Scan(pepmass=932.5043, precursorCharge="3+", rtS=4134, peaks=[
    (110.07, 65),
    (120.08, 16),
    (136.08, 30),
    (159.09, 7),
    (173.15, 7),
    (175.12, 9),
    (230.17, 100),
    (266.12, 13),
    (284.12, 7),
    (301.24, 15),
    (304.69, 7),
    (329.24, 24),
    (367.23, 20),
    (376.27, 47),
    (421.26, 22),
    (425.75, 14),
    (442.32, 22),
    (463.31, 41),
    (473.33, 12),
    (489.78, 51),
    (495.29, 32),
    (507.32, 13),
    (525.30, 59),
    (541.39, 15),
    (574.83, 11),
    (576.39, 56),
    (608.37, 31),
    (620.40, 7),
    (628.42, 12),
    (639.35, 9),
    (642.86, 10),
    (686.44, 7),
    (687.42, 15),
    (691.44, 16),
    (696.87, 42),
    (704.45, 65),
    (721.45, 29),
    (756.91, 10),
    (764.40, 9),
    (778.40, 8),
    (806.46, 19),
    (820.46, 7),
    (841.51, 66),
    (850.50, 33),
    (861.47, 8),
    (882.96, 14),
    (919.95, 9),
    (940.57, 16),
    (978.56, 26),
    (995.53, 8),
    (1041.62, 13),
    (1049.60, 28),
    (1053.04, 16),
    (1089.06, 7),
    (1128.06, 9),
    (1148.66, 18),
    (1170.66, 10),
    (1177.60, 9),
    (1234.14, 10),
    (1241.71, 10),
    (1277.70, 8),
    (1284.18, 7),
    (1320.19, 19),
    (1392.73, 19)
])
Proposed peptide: [TMT6plex]-VLVSLSAAGRDEGNYLDDALMK[TMT6plex] (confidence 0.90)
Modified residues: a TMT 6/10/11-plex tag on the N-terminus and a TMT 6/10/11-plex tag on K22
Monoisotopic mass: 2794.4941 Da
Share of listed intensity explained: 27%
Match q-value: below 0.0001
From protein: Annexin A4 (Anxa4, P97429)
Location: 151-172
Precursor neutral mass: 2794.491 Da
Marked peaks:
376.27	y1+
507.32	y2+
620.40	y3+
691.44	y4+
806.46	y5+
1128.06	y19++
1177.60	y20++
1234.14	y21++
329.24	b1+
442.32	b2+
541.39	b3+
628.42	b4+
995.53	b17++
1053.04	b18++
301.24	a1+
136.08	Y immonium
230.17	cleaved tag

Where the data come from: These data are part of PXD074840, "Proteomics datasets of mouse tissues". Organism of origin: Mus musculus. Conditions of this sample: strain: C57BL/6N; sex: male and female mixed in TMT set. The protease here was trypsin. The instrument was Orbitrap Exploris 240, and the fragmentation method was HCD.